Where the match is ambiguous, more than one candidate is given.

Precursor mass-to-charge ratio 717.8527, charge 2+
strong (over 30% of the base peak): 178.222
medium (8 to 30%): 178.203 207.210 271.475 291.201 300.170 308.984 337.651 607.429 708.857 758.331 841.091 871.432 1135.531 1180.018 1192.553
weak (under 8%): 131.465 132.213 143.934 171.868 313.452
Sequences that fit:
1. K[+114.0429]GTYLTDETHR (probable, 90%)
Modifications: a diglycine remnant of ubiquitin on K1; Calculated monoisotopic mass: 1433.6899 Da; Precursor mass error: +0.7 ppm; Share of listed intensity explained: 26%; Bond coverage: 4 of 10; Protein's organism: Homo sapiens
Fragment assignments: 758.331: y6 | 871.432: y7 | 1135.531: y9 | 1192.553: y10 | 300.170: b2 | 708.857: p-H2O 2+

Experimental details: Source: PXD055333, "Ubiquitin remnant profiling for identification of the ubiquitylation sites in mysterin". The sample originates from Homo sapiens. Sample conditions: strain: HEK293T; material: cells; genotype: mysterin wild type overexpression; extract: K-ε-GG ubiquitin remnant peptide enrichment. Proteolysis: trypsin. Run on Orbitrap Fusion Lumos, fragmented with HCD.